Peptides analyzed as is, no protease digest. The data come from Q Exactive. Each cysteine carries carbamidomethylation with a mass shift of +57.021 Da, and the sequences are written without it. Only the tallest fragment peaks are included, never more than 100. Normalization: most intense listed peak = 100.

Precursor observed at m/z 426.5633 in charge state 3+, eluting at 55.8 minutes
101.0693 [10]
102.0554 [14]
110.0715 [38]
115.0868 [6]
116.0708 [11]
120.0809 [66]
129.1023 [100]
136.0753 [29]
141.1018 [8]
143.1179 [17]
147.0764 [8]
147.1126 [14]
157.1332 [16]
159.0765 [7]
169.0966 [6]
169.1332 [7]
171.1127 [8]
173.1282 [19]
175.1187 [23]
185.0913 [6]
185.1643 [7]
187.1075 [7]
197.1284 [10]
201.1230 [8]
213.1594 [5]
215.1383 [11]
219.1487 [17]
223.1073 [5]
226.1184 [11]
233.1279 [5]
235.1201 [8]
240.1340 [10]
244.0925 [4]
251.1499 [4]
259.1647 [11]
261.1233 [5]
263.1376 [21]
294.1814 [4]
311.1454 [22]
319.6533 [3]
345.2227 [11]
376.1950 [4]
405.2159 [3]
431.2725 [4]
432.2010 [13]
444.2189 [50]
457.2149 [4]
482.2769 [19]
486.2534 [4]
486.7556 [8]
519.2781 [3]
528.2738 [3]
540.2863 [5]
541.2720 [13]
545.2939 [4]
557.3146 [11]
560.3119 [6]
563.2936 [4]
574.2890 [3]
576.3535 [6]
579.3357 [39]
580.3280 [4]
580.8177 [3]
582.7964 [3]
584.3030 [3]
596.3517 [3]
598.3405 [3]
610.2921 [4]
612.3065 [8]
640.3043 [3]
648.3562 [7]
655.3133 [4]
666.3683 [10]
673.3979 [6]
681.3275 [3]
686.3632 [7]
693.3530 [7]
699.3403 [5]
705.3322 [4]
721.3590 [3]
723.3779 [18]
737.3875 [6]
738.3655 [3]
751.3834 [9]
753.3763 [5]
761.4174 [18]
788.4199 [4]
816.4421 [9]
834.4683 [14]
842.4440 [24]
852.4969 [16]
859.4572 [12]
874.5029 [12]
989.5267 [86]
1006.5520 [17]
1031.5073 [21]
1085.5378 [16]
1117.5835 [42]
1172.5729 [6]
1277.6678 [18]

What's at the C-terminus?
The residue is arginine (R).

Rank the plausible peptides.
- RATDPASPHIGR (prob. 99%)

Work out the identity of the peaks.
- 444.2189: b4
- 579.3357: y5
- 110.0715: H immonium
- 175.1187: y1
- 482.2769: y4
- 1277.6678: precursor
- 1085.5378: b11-H2O
- 541.2720: b5
- 345.2227: y3
- 666.3683: y6
- 816.4421: y8-H2O
- 612.3065: b6
- 648.3562: y6-H2O
- 233.1279: y4-NH3(2+)
- 699.3403: b7
- 681.3275: b7-H2O